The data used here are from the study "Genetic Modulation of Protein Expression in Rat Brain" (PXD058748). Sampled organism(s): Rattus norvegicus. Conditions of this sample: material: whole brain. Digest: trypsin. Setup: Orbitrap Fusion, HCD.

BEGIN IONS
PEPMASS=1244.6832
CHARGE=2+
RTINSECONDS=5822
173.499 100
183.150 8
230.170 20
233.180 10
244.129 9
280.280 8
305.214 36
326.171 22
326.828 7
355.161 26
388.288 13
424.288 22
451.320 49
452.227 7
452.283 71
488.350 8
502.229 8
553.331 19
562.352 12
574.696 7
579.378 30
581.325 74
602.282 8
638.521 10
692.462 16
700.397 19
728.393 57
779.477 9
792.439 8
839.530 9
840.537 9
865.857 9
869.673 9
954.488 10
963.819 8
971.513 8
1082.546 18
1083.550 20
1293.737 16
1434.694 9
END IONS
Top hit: [+304.2071]-FEFPEQLPLDEFLQK[+304.2071] [confident, 99%]
Calculated monoisotopic mass: 2487.3547 Da
Precursor mass error: -1.1 ppm
Matched intensity: 67%
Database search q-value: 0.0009
From protein: Ubiquitin carboxyl-terminal hydrolase 7 (Usp7, Q4VSI4)
Residues: 426-440
Species: Rattus norvegicus
Labelled peaks: b2 581.325, b1 452.283, b3 728.393, y1 451.320, cleaved tag 305.214, y2 579.378, internal PEQ 355.161, internal PLD 326.171, a1 424.288, b6 iso1 1083.550, a3 700.397, a2 553.331, b6 1082.546, y3 692.462, y8 1293.737, y2-NH3 562.352, b5 954.488, y4 iso1 840.537, y4 839.530, internal PLDEF 602.282, internal FPEQ 502.229